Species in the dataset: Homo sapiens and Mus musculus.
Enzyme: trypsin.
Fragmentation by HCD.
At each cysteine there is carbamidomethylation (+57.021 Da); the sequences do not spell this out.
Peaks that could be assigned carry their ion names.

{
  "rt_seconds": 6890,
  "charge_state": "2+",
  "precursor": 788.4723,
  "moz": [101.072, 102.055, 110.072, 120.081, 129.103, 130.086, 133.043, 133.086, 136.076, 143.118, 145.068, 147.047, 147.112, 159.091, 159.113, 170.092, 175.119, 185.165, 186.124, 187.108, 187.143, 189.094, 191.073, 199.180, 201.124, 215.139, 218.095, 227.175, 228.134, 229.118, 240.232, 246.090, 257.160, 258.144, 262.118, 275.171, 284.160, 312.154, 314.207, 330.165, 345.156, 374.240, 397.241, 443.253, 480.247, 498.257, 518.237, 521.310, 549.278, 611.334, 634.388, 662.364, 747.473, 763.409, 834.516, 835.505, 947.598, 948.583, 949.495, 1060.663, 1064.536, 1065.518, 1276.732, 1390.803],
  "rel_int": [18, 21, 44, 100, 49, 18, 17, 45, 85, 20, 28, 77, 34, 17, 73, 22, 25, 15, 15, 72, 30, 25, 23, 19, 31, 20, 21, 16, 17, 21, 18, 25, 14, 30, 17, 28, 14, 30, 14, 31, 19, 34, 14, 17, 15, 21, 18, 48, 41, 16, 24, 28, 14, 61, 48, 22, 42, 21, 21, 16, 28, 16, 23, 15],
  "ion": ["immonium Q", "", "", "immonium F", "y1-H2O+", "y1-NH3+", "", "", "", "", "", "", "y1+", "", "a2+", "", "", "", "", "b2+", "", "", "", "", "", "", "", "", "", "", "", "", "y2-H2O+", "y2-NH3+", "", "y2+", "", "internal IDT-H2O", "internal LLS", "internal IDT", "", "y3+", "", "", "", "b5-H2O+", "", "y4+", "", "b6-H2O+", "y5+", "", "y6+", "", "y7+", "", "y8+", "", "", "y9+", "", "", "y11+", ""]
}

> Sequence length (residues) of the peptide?
Peptide length = 14 residues.

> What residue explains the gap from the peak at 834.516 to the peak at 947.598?
The peaks are 113.082 apart, matching leucine or isoleucine (L/I) with residue mass 113.084.

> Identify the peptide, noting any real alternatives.
SVIDTLLSLLFVQK
Assignment confidence: very high
Not ruled out: n/a

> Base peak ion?
m/z 120.081 is labelled immonium F, which refers to the immonium ion of phenylalanine.

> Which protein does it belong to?
E3 ubiquitin-protein ligase RNF213 (Rnf213, E9Q555, Mus musculus), residues 4037 to 4050.